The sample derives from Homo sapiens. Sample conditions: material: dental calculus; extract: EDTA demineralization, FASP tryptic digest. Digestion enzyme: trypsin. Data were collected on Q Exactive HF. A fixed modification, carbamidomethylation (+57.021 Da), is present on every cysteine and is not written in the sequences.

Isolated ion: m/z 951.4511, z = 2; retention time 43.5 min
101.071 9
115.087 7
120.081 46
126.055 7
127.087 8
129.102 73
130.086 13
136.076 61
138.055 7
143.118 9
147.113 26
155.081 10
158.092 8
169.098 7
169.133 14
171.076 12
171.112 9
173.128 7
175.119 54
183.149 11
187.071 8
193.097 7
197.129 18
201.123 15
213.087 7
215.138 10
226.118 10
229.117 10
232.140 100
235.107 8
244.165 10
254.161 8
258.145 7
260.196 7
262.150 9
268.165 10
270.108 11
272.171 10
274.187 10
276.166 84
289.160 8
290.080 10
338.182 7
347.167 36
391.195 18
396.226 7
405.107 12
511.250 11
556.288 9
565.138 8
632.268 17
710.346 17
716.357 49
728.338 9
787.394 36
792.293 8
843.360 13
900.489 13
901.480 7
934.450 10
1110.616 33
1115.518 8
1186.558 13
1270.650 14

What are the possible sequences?
#1 KVCQ[+0.9840]DCPLLAPLN[+0.9840]DTR | 85%
#2 something unlisted | 15%

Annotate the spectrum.
175.119 (y1) | 276.166 (y2) | 391.195 (y3) | 716.357 (y6) | 787.394 (y7) | 900.489 (y8) | 1110.616 (y10) | 1270.650 (y11) | 632.268 (b5) | 792.293 (b6) | 1115.518 (b9) | 1186.558 (b10) | 158.092 (y1-NH3) | 405.107 (int(CQ[+0.9840]D)) | 565.138 (int(CQ[+0.9840]DC))

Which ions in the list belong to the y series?
y1, y2, y3, y6, y7, y8, y10 and y11.

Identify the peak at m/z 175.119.
The identity of the m/z 175.119 peak is y1: the last residue (R), charge 1+.

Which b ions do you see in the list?
b5, b6, b9 and b10.

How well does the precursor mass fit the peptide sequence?
The error is -7.7 ppm, given a calculated m/z of 951.4584.